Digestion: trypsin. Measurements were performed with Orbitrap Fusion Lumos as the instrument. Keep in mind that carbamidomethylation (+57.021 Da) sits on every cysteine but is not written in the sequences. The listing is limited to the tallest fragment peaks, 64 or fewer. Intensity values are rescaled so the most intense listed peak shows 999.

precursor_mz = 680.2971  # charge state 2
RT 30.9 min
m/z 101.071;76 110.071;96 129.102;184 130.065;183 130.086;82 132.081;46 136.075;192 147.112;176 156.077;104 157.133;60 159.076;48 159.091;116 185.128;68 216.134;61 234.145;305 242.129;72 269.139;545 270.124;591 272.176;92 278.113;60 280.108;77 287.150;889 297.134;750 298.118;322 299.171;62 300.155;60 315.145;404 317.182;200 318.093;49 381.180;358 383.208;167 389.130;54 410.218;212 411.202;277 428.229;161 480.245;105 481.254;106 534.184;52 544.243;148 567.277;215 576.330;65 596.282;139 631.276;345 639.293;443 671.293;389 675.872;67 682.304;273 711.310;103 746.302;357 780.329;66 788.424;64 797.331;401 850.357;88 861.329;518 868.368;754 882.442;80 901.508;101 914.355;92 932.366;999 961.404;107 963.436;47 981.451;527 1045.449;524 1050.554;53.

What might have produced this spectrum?
QWIADDSYM[Oxidation]SK (very strong, 99%)

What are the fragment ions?
101.07 [a1] | 129.10 [y1-H2O] | 130.09 [y1-NH3] | 136.08 [Imm-Y] | 147.11 [y1] | 157.13 [int. IA-CO] | 159.09 [Imm-W] | 185.13 [int. IA] | 216.13 [y2-H2O] | 234.15 [y2] | 287.15 [a2] | 297.13 [b2-H2O] | 298.12 [b2-NH3] | 300.16 [int. IAD] | 315.15 [b2] | 317.18 [y3-CH4SO] | 318.09 [int. DDS] | 381.18 [y3] | 389.13 [int. ADDS] | 410.22 [b3-H2O] | 411.20 [b3-NH3] | 428.23 [b3] | 480.25 [y4-CH4SO] | 481.25 [b4-H2O] | 544.24 [y4] | 567.28 [y5-CH4SO] | 596.28 [b5-H2O] | 631.28 [y5] | 671.29 [precursor-H2O++] | 682.30 [y6-CH4SO] | 711.31 [b6-H2O] | 746.30 [y6] | 797.33 [y7-CH4SO] | 861.33 [y7] | 868.37 [y8-CH4SO] | 914.36 [y8-H2O] | 932.37 [y8] | 961.40 [b8-H2O] | 981.45 [y9-CH4SO] | 1045.45 [y9]

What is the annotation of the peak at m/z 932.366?
Ion y8 is the peak at m/z 932.366: the last 8 residues (ADDSYMSK), charge 1+.